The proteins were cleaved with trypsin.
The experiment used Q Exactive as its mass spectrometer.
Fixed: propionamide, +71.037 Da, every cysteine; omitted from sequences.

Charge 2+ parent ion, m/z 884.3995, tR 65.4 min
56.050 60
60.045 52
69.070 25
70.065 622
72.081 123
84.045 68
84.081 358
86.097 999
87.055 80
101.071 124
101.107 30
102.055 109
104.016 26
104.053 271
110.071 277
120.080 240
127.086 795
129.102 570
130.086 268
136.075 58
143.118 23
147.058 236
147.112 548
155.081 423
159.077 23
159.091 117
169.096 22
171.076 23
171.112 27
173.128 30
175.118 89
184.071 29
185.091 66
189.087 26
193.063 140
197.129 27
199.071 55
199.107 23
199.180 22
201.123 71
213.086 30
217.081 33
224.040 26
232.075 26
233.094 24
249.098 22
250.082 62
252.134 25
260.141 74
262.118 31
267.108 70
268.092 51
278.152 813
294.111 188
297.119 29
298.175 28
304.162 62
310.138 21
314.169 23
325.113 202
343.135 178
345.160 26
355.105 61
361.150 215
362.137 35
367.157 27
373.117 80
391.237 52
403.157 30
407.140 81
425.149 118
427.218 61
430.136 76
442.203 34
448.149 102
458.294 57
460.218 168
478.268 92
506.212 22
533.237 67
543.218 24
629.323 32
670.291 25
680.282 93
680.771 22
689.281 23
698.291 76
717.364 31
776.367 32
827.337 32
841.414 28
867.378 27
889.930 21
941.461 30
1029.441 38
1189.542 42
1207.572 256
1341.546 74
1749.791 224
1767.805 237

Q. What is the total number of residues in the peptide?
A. Its length is 15 residues.

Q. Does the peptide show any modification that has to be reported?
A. No, nothing to report.

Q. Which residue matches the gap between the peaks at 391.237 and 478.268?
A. The residue mass of serine (S) is 87.032, which matches the gap of 87.031.

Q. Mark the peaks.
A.
86.097 L/I immonium
278.152 y2
129.102 y1-H2O
147.112 y1
84.081 K-NH3 immonium
110.071 H immonium
104.053 M immonium
130.086 y1-NH3
1207.572 y10
120.080 F immonium
1767.805 prec
102.055 a1
448.149 b4
680.282 b6-H2O
478.268 y4
87.055 N immonium
373.117 b3-H2O
430.136 b4-H2O
698.291 b6
260.141 y2-H2O
84.045 E-H2O immonium
199.071 b2-H2O
60.045 S immonium
391.237 y3
217.081 b2
776.367 y13 2+
827.337 b7
101.107 K immonium
189.087 a2
345.160 internal-CGI
543.218 b5-H2O
689.281 b12 2+
680.771 b12-NH3 2+
506.212 b9-H2O 2+

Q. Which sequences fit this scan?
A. ESCGIHETTFNSIMK (90%)

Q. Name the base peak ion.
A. What appears at m/z 86.097 is L/I immonium, namely the immonium ion of leucine or isoleucine.

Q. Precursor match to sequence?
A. The theoretical value, m/z 884.4057, yields a relative error of -7.0 ppm.

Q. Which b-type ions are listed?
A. b2, b4, b6, b7 and b12.

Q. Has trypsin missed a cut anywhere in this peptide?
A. No missed sites.